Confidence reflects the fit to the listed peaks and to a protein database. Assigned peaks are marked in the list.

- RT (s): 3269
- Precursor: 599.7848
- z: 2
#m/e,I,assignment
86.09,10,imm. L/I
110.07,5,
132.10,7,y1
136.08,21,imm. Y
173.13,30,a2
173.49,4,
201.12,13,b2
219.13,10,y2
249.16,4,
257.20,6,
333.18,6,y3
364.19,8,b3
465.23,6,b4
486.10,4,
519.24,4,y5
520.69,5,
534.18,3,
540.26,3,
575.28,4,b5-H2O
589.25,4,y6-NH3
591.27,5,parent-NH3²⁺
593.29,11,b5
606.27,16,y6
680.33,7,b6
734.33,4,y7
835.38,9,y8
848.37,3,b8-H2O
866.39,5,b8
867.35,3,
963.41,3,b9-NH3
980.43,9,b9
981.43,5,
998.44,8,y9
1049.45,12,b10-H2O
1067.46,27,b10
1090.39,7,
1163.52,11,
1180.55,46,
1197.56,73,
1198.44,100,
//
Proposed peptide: SIYTQSGENSL (almost certain, 99%)
Precursor mass error: +3.1 ppm; Backbone bonds with an ion: 8 of 10; Protein match: Ribosomal biogenesis protein LAS1L (LAS1L, Q9Y4W2); Location: 505-515; Neutral mass: 1197.555 Da; Residues the ladder does not order: S1-I2, G7-E8

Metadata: The biological source of the sample is Homo sapiens. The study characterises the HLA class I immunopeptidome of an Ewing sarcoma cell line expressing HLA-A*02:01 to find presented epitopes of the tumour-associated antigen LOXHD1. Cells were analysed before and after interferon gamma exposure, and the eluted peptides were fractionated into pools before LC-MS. The peptides were analyzed without enzymatic digestion. Instrument used: Orbitrap Fusion.